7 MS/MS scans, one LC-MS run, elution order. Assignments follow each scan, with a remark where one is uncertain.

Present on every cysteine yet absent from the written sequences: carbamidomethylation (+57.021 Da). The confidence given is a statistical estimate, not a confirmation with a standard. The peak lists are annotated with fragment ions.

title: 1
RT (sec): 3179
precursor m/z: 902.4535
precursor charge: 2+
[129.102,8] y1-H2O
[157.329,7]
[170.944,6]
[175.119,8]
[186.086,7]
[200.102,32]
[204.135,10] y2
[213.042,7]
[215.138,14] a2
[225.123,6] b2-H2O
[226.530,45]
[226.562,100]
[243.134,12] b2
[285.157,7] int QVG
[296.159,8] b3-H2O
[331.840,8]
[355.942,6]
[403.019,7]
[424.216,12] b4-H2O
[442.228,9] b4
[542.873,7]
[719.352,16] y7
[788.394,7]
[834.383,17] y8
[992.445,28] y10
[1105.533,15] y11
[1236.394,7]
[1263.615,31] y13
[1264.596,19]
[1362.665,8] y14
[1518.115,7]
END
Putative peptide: EIAQVGTISAN(deam)GDETIGK - 90%
Bond coverage: 8 of 17

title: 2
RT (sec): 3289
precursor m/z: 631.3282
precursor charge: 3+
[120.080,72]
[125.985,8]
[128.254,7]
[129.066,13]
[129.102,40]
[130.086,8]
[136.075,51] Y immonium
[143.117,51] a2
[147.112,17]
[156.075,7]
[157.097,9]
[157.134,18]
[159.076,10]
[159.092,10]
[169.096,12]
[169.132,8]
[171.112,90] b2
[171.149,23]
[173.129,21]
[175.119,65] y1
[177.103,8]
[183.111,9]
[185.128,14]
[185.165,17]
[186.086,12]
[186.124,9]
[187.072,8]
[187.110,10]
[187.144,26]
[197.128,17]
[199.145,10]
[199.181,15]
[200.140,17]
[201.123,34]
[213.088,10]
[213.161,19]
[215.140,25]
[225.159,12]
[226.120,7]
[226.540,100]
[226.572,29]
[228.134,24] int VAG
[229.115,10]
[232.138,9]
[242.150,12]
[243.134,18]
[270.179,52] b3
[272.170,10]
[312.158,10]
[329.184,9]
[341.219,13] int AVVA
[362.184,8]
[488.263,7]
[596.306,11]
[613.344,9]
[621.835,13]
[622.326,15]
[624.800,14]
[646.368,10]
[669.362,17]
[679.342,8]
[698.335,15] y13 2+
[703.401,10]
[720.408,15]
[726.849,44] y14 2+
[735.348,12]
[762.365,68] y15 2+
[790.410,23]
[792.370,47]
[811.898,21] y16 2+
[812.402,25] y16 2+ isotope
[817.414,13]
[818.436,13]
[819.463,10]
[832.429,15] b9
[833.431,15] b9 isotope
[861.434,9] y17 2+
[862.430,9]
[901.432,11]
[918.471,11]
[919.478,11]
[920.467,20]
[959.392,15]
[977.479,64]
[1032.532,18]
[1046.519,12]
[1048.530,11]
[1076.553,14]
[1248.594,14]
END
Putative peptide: VAVVAGYGDVGKGCAQ(deam)ALR - 80% / something unlisted - 20%

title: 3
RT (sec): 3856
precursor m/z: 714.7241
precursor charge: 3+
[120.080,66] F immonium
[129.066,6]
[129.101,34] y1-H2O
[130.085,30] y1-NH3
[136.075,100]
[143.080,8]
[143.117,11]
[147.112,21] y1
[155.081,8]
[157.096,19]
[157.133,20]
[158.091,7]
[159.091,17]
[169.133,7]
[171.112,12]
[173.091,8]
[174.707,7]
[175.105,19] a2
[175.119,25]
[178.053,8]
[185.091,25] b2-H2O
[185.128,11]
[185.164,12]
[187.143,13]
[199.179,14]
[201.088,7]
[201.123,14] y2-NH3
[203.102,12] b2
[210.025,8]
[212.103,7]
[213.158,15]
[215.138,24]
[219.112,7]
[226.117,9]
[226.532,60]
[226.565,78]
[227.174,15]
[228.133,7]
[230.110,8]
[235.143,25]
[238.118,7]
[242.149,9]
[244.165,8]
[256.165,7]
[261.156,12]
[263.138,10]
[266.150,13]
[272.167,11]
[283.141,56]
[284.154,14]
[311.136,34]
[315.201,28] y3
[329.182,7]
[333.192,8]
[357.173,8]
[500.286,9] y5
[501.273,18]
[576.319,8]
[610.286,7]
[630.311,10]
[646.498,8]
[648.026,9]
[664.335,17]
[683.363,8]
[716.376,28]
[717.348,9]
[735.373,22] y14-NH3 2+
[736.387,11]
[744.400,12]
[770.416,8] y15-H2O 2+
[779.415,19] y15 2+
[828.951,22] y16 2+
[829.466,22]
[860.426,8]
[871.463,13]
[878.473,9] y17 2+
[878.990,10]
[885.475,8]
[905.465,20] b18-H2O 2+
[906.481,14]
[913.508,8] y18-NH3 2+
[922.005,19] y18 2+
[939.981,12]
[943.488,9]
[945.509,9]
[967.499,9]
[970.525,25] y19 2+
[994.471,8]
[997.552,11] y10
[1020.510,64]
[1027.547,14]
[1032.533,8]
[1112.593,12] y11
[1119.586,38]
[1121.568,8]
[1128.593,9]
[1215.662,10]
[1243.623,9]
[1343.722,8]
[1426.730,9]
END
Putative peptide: TTPSVVAFARN(deam)GEVLVGQPAK - 85% / something unlisted - 15%
Bond coverage: 10 of 20

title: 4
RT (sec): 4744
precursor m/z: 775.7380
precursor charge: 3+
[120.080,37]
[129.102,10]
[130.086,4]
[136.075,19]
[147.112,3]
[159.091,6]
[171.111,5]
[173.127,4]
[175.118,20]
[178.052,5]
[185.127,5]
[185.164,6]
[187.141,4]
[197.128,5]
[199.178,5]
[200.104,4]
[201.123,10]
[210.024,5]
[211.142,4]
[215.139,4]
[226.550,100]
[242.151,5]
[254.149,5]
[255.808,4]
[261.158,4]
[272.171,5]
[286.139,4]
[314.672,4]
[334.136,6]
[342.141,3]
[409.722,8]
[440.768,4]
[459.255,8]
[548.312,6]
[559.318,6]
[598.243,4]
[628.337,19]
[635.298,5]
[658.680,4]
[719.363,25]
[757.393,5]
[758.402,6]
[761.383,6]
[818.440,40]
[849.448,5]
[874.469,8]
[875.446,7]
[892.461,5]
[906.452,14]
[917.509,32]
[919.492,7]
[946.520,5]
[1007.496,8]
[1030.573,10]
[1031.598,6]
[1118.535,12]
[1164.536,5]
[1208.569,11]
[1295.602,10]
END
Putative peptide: no confident match

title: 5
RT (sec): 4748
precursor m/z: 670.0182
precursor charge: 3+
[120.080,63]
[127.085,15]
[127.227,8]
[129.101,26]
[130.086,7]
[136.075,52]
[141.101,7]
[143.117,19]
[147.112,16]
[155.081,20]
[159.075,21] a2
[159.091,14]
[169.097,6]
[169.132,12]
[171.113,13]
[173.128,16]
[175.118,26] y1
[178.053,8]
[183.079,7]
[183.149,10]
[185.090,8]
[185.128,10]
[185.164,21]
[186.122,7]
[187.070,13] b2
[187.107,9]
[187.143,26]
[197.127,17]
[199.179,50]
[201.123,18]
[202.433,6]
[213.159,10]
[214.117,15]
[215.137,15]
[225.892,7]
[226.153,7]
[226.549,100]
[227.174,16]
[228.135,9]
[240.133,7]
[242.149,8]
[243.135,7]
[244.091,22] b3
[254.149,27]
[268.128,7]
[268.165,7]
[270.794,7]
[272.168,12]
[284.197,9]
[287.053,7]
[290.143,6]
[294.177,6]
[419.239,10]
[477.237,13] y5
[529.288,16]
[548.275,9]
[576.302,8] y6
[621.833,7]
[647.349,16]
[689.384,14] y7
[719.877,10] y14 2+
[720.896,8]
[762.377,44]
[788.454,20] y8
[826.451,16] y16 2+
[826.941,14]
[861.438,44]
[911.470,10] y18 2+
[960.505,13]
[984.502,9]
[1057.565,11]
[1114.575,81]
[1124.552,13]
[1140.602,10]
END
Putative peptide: DAGINVADIDHVVLVGGSTR - 90%
Bond coverage: 9 of 19

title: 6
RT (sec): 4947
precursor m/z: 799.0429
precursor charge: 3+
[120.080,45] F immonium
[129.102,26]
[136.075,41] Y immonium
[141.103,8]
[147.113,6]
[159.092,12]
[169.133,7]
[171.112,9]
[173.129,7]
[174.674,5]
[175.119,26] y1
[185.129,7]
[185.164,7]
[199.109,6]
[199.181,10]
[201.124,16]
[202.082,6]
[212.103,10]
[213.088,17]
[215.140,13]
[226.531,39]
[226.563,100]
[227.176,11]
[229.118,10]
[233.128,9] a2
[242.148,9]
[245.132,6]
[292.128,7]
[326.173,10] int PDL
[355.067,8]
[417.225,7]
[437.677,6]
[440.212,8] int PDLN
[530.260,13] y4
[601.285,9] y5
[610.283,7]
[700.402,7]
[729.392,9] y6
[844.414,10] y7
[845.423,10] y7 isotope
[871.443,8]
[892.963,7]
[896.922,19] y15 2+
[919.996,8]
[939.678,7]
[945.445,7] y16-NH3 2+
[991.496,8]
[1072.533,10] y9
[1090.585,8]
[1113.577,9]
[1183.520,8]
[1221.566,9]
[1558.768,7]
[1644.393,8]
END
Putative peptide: YPDLNPEFAFEDIDKAPEER - 90%
Bond coverage: 7 of 19

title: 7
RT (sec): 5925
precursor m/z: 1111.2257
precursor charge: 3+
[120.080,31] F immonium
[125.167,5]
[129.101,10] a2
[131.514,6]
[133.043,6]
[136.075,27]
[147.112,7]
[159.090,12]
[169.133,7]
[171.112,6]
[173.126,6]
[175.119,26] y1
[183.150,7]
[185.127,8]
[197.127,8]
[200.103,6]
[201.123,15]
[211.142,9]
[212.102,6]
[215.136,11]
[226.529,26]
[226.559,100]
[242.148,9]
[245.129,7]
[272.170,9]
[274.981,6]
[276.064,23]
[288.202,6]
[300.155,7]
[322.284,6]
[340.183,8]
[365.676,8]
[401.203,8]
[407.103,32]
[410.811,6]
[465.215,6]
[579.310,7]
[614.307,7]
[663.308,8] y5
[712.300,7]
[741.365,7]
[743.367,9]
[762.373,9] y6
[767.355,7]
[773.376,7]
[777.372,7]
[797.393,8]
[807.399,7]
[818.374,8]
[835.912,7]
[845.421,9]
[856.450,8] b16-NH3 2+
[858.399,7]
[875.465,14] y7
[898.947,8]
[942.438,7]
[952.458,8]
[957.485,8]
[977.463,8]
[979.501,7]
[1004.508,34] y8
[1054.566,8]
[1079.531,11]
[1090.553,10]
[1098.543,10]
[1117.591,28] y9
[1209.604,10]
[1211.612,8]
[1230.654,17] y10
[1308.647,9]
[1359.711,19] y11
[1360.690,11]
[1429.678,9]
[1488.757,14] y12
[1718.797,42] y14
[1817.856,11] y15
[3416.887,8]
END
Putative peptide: GVPALVVFM(ox)NKVDQVDDEELLELVEMEVR - 90%
Bond coverage: 11 of 28

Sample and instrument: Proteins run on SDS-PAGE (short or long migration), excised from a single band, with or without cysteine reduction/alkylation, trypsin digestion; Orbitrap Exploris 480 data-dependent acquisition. The sample: material: tomb wall material. The proteins had been digested by trypsin. Instrument: Orbitrap Exploris 480.